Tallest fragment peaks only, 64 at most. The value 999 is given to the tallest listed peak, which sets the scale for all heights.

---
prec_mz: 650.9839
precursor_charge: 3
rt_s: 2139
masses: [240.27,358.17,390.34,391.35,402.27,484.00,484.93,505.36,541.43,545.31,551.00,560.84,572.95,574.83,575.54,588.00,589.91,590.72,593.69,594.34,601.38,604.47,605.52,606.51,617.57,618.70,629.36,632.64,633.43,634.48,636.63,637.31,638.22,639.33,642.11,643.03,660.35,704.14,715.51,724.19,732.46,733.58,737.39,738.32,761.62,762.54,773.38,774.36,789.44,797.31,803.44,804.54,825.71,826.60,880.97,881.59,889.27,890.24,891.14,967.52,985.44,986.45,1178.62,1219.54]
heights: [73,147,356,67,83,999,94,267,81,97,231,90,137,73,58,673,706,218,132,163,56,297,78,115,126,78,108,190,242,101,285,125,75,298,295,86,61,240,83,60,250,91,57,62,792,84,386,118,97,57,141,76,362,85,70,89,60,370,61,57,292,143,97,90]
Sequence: TAEKDDIPDYAQVDKSR (secure)
Modifications: none; Chemical formula: C82H131N23O32; Calculated monoisotopic mass: 1949.9330 Da; Backbone bonds with an ion: 14 of 16; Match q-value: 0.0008; Protein: Integrin alpha-4 (CGI_10023513, K1QIL4); Location: 1028-1044; Stretches of unproven order: K15-R17
Marked peaks: 390.34 (y3 +KSR); 505.36 (y4 +D); 604.47 (y5 +V); 732.46 (y6 +Q); 803.44 (y7 +A); 484.00 (y8²⁺ +Y); 541.43 (y9²⁺ +D); 1178.62 (y10 +P); 589.91 (y10²⁺); 704.14 (y12²⁺ +DI); 761.62 (y13²⁺ +D); 825.71 (y14²⁺ +K); 551.00 (y14³⁺); 890.24 (y15²⁺ +E); 617.57 (y16³⁺ +A); 545.31 (b5); 660.35 (b6 +D); 773.38 (b7 +I); 985.44 (b9 +PD); 574.83 (b10²⁺ +Y); 1219.54 (b11 +A); 724.19 (b13²⁺ +QV); 967.52 (b9-H2O); 601.38 (b11-H2O²⁺); 402.27 (a4 or y7²⁺); 391.35 (y3 isotope); 605.52 (y5 isotope); 733.58 (y6 isotope); 774.36 (b7 isotope); 804.54 (y7 isotope); 986.45 (b9 isotope)

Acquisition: In terms of species, the sample is from Magallana gigas. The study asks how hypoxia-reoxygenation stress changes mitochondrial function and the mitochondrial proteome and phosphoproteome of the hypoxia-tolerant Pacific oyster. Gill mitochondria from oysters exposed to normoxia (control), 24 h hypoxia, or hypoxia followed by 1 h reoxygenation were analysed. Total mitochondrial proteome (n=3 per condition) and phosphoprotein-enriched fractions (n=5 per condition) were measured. The sample: material: gill mitochondria. Protein cleavage by trypsin. Fragmented using CID. The fragment scans are low resolution (about ±0.5 m/z).